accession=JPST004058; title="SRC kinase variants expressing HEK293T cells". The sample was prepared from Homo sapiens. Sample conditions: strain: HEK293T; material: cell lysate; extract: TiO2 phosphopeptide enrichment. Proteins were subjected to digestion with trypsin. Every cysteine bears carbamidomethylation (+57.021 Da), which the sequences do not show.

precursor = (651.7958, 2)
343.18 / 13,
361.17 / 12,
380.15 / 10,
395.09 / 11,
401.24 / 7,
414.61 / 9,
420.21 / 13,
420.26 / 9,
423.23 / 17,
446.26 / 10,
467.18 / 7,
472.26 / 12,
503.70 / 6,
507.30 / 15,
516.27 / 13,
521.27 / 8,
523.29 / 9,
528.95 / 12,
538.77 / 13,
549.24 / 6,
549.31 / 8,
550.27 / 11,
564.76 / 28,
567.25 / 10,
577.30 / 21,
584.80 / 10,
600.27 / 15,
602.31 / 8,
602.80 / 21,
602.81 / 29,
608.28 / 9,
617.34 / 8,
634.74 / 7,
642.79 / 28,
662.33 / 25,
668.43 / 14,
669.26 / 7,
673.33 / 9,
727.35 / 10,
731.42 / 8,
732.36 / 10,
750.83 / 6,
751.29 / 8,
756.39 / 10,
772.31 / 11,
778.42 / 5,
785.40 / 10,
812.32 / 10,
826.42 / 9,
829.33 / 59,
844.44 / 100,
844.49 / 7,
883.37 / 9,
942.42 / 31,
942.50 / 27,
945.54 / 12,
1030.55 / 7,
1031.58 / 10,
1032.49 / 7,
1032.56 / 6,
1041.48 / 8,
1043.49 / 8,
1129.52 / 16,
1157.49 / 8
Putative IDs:
1) SSSVLS[Phospho]LEGSEK | 99%
Formula: C50H88N13O25P
Bond coverage: 8 of 11
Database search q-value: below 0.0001
Order not fixed by the main ion series: G9-K12
Peak annotations:
| m/z | ion |
|---|---|
| 420.21 | y4 |
| 549.24 | y5 +E |
| 662.33 | y6 +L |
| 829.33 | y7 +S[Phospho] |
| 942.42 | y8 +L |
| 1041.48 | y9 +V |
| 564.76 | y10^2 +S |
| 608.28 | y11^2 +S |
| 361.17 | b4 |
| 883.37 | b8 |
| 844.44 | y8-98 |
| 472.26 | y9-98^2 |
| 1030.55 | y10-98 |
| 785.40 | b8-98 |
| 602.81 | p-98^2 |
| 642.79 | p-18^2 |